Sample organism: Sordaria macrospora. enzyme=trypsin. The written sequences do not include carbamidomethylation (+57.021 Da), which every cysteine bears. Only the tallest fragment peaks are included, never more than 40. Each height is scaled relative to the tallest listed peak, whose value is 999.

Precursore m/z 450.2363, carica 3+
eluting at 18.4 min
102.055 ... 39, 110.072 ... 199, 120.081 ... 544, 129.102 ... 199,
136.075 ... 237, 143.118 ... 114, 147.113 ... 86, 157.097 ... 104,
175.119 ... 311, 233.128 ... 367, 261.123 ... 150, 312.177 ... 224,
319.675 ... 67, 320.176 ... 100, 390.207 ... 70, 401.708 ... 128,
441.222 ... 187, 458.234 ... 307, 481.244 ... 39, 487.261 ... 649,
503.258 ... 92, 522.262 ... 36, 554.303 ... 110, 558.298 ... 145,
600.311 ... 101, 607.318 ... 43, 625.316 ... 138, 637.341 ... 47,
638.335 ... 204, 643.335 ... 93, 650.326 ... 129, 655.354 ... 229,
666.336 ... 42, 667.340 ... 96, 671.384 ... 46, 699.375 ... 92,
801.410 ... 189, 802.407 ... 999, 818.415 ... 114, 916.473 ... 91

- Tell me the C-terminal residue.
  R (arginine).

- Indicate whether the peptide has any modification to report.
  No, none to report.

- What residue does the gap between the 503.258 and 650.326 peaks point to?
  The spacing of 147.068 matches phenylalanine (F), whose residue mass is 147.068.

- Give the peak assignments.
  imm. E 102.055, imm. F 120.081, y1 175.119, y8-NH3²⁺ 481.244, y4 503.258, b5 600.311, y10²⁺ 625.316, y5 650.326, a6 671.384, b6 699.375

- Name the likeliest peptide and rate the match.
  VDRTQVFQEAR
Confidence: confident